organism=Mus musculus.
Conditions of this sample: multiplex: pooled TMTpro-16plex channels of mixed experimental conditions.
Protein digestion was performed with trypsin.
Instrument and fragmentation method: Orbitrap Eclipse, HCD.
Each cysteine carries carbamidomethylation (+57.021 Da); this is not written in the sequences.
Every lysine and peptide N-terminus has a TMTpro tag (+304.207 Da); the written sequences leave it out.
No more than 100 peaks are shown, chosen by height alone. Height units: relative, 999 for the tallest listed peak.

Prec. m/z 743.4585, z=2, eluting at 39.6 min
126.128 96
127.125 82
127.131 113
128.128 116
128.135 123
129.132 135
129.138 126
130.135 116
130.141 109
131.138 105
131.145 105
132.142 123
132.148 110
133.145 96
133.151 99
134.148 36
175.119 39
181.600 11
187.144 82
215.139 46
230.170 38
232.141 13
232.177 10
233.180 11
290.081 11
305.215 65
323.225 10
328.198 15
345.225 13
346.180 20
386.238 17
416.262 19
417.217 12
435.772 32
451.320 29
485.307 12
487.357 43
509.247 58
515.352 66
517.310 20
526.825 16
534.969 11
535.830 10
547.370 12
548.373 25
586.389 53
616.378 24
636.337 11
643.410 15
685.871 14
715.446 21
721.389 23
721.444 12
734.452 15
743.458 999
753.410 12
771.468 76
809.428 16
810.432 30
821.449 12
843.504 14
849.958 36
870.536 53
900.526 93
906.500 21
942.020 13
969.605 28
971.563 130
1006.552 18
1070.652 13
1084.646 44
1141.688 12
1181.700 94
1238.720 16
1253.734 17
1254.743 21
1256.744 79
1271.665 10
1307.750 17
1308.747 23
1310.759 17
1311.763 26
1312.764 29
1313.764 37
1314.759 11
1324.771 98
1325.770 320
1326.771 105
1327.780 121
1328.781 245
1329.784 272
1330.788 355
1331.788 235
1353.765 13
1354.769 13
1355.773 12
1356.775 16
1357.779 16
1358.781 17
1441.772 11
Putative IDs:
* PIAGQVVTALGR, 0.99
Mods: only the fixed ones
Chemical formula: C60[13C]7H117N17[15N]2O18
Precursor mass error: +1.7 ppm
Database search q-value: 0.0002
Protein match: Transforming growth factor beta-1-induced transcript 1 protein (Tgfb1i1, Q62219)
Residues: 234-245
Species: Mus musculus
Measured neutral mass: 1484.902 Da
Annotation: reporter ion = 126.128, reporter ion = 127.125, reporter ion = 127.131, reporter ion = 128.128, reporter ion = 128.135, reporter ion = 129.132, reporter ion = 129.138, reporter ion = 130.135, reporter ion = 130.141, reporter ion = 131.138, reporter ion = 131.145, reporter ion = 132.142, reporter ion = 132.148, reporter ion = 133.145, reporter ion = 133.151, reporter ion = 134.148, y1+ = 175.119, y2+ = 232.141, whole tag = 305.215, y3-NH3+ = 328.198, y3+ = 345.225, y4+ = 416.262, a2+ = 487.357, b2+ = 515.352, y5+ = 517.310, b3+ = 586.389, y6+ = 616.378, b4+ = 643.410, y7+ = 715.446, p-H2O++ = 734.452, p++ = 743.458, b5+ = 771.468, y8+ = 843.504, b6+ = 870.536, y9+ = 900.526, b7+ = 969.605, y10+ = 971.563, b8+ = 1070.652, y11+ = 1084.646, b9+ = 1141.688